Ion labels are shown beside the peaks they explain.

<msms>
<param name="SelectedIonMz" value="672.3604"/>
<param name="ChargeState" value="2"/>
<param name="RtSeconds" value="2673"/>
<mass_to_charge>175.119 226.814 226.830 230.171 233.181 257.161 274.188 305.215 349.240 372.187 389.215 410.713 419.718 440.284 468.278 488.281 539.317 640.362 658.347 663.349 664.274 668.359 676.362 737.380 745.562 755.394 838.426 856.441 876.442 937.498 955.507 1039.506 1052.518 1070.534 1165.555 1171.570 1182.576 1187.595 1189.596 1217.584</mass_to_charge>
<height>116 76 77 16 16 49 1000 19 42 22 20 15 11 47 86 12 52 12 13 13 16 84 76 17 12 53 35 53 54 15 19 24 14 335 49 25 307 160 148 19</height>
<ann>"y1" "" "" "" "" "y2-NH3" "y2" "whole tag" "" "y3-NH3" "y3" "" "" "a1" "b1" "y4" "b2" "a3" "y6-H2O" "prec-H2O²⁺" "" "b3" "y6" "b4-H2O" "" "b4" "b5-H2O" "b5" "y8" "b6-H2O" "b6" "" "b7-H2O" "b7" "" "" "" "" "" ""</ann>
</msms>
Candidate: (+304.21)-YAESTVDVR
How sure: secure, 99%
Close rivals: none
Precursor error: +0.7 ppm
Matched intensity: 69%
Organism: Bdellovibrio bacteriovorus
Neutral mass: 1342.706 Da

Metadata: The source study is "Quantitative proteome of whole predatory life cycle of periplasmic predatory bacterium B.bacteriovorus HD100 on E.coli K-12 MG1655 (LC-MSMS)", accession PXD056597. Sample from Bdellovibrio bacteriovorus HD100. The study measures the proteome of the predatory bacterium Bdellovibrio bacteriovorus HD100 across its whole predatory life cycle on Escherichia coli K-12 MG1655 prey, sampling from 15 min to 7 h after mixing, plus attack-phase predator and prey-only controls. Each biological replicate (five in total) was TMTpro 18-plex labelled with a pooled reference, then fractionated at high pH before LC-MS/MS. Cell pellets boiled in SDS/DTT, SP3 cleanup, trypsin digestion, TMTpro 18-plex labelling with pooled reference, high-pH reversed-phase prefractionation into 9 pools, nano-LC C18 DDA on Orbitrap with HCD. Sample details: strain: HD100 and K-12 MG1655; material: cell pellet; genotype: wild type; medium: Ca/HEPES buffer. Protease for the digest: trypsin. Data were collected on Orbitrap Fusion Lumos.